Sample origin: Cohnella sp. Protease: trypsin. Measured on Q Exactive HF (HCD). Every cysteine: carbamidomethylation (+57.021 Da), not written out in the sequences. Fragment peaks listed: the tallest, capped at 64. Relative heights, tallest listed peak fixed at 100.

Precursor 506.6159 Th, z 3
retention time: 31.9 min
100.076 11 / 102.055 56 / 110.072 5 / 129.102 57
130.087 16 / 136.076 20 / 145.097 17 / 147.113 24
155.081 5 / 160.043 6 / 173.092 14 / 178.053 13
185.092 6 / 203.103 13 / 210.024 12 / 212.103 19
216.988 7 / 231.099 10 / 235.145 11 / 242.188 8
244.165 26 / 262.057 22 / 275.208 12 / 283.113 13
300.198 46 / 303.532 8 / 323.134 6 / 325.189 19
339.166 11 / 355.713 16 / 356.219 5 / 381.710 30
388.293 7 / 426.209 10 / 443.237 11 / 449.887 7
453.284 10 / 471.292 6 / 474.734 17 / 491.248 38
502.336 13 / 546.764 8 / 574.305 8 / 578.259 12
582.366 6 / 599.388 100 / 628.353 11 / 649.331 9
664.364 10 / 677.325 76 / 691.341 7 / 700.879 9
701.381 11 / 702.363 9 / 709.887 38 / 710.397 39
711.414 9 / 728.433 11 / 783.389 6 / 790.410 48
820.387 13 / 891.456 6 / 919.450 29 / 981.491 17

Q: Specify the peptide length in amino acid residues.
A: 12 amino acid residues.

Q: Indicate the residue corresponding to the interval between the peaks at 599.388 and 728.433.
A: The separation is 129.045, consistent with glutamate (E) at residue mass 129.043.

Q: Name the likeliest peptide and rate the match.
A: VYREEIEPNLKK, 0.99

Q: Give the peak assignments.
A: 147.113: y1 | 275.208: y2 | 388.293: y3 | 502.336: y4 | 599.388: y5 | 300.198: y5 2+ | 728.433: y6 | 628.353: y10 2+ | 709.887: y11 2+ | 677.325: b5 | 339.166: b5 2+ | 790.410: b6 | 919.450: b7 | 129.102: y1-H2O | 130.087: y1-NH3 | 582.366: y5-NH3 | 355.713: y6-H2O 2+ | 700.879: y11-H2O 2+ | 235.145: a2 | 649.331: a5 | 891.456: a7 | 212.103: internal PN | 242.188: internal LK | 325.189: internal PNL | 453.284: internal PNLK | 578.259: internal YREE | 102.055: imm E | 136.076: imm Y | 701.381: y11-H2O 2+ isotope

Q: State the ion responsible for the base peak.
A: m/z: 599.388 | Ion: y5 | Description: the last 5 residues (PNLKK), charge 1+

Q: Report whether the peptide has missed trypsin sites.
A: Cleavage was missed after R3 and K11, for a total of 2.